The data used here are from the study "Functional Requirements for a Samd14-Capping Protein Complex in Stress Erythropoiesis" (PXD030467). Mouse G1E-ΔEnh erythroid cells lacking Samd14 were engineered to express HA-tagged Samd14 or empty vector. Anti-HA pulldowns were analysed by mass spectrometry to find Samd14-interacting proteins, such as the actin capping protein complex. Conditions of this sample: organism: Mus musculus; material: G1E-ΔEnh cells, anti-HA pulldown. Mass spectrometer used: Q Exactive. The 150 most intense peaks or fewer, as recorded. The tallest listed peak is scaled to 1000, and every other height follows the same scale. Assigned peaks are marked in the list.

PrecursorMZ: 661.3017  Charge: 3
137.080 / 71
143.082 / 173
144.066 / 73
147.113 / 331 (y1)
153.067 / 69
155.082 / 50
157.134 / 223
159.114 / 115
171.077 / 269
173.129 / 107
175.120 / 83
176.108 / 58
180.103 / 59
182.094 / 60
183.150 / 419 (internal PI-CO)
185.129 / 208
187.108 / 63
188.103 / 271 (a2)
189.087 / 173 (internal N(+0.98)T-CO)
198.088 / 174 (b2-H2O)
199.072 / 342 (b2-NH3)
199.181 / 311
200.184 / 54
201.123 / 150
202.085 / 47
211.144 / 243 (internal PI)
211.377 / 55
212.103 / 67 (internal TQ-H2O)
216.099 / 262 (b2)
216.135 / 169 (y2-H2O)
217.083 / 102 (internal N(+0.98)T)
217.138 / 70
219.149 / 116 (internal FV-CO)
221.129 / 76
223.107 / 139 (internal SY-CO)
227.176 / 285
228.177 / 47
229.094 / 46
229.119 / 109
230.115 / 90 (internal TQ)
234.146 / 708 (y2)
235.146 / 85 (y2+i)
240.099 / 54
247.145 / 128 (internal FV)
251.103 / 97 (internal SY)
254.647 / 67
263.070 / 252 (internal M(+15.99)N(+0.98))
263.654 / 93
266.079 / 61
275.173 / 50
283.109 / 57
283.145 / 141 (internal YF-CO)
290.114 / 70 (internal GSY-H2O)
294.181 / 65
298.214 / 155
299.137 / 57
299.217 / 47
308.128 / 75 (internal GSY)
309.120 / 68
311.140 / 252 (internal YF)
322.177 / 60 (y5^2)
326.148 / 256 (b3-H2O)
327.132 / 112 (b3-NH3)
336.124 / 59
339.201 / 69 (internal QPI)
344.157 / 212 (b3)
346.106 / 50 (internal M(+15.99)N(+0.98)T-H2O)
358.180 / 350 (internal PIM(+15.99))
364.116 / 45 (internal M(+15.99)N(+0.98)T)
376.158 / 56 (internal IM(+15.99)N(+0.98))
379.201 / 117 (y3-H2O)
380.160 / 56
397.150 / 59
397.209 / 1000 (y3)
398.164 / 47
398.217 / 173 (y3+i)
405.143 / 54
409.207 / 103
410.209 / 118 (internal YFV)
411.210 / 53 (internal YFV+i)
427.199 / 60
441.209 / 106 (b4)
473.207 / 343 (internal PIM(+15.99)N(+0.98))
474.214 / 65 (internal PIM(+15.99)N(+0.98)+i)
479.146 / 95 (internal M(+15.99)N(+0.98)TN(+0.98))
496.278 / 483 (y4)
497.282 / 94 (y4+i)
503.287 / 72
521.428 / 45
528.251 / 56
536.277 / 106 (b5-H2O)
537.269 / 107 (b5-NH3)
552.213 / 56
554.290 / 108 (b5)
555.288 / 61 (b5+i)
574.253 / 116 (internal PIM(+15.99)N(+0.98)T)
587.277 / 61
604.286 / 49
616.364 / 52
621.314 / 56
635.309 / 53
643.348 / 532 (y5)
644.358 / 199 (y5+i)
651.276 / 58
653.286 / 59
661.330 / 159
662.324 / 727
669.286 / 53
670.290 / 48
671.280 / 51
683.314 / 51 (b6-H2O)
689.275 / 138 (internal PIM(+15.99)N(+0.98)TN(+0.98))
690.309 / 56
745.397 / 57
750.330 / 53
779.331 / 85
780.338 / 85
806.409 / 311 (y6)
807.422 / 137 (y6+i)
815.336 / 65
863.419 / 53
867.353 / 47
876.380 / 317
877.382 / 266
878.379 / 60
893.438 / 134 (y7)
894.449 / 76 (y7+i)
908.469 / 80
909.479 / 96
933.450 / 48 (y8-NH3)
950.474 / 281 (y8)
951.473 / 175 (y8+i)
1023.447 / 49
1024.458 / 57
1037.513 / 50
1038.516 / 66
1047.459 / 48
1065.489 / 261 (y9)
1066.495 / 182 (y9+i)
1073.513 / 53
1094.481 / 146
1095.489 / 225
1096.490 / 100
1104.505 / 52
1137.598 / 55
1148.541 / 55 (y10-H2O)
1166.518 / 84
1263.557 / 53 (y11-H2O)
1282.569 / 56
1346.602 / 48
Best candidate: NTQPIM(+15.99)N(+0.98)TN(+0.98)GSYFVYSK, probability 0.98
Modifications: oxidation on M6, deamidation on N7 and deamidation on N9
Explained intensity: 59%
Bond coverage: 13 of 16
Measured neutral mass: 1980.883 Da
Residues the ladder does not order: N1-T2, M6-T8